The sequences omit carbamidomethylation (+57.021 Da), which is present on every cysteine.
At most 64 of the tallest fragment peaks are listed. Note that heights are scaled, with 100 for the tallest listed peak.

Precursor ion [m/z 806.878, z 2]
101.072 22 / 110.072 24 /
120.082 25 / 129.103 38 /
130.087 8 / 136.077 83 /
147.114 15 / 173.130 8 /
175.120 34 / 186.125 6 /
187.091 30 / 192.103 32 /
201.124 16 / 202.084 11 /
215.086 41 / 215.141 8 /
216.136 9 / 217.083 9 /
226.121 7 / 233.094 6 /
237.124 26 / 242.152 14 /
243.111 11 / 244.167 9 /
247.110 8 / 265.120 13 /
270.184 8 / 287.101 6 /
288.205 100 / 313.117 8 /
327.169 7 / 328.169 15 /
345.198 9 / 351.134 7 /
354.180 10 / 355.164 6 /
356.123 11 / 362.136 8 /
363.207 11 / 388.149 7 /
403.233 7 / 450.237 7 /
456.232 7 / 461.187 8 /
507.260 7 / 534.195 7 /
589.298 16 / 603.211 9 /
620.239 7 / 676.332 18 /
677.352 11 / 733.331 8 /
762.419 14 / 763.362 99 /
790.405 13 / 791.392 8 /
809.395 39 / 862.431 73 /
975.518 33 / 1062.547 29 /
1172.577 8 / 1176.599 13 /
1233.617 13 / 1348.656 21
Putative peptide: YTN(deam)GNSLVSSGEDIR (99%)
Mods: deamidation on N3
Elemental formula: C66H105N19O28
Monoisotopic mass: 1611.7376 Da
Share of listed intensity explained: 55%
Cleavages seen: 12 of 14
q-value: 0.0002
Order not fixed by the main ion series: Y1-T2, G11-E12
Matched peaks: y1 175.120; y2 288.205; y3 403.233; y5 589.298; y6 676.332; y7 763.362; y8 862.431; y9 975.518; y10 1062.547; y11 1176.599; y12 1233.617; y13 1348.656; b2 265.120; b2-H2O 247.110; b3-H2O 362.136; b6-H2O 620.239; a2 237.124; int. SL-CO 173.130; int. SL 201.124; int. NS 202.084; int. TN(deam) 217.083; int. N(deam)GN 287.101; int. TN(deam)GN 388.149; Imm-Y 136.077

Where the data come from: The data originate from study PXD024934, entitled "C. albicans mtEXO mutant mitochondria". Sample species: Candida albicans. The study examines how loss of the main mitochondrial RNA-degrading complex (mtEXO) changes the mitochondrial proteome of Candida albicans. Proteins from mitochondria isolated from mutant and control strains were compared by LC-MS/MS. The enzyme used for digestion was trypsin. Mass spectrometer LTQ Orbitrap Elite, fragmentation HCD.